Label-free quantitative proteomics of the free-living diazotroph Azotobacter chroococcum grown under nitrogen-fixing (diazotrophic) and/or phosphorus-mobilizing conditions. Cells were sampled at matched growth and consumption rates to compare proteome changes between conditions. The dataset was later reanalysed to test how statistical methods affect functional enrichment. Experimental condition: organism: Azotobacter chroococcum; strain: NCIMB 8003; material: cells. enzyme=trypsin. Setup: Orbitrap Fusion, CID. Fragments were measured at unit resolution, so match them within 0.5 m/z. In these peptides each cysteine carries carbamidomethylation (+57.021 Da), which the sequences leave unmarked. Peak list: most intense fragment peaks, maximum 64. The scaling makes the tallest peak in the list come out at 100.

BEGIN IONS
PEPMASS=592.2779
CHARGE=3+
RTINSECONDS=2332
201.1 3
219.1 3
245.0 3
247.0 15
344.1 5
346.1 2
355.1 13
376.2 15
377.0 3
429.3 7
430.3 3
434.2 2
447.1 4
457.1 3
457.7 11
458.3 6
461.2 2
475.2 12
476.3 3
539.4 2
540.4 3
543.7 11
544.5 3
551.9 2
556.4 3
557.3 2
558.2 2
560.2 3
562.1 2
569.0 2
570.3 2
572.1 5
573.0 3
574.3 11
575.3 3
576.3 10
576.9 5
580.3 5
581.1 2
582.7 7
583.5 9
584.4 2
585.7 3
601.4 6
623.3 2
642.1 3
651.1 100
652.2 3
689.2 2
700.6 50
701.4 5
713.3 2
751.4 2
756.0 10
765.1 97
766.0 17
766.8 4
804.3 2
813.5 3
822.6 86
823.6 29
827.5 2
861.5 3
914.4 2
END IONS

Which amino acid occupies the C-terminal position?
Lysine, symbol K.

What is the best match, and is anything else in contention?
MDEVVDGDYQNYKAK - 99%

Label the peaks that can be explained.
{"219.1": "a2", "247.0": "b2", "376.2": "b3", "377.0": "b3 isotope", "457.7": "y7++", "475.2": "b4", "476.3": "b4 isotope", "543.7": "y9++", "574.3": "b5", "575.3": "b5 isotope", "601.4": "y10++", "623.3": "y5", "651.1": "y11++", "689.2": "b6", "700.6": "y12++", "751.4": "y6", "756.0": "y13-H2O++", "765.1": "y13++", "822.6": "y14++", "861.5": "b8", "914.4": "y7"}

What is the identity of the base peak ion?
Ion y11++ is the peak at m/z 651.1: the last 11 residues (VDGDYQNYKAK), charge 2+.

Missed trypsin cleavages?
1, on the C-terminal side of K13.

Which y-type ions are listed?
y5, y6, y7, y9, y10, y11, y12, y13 and y14.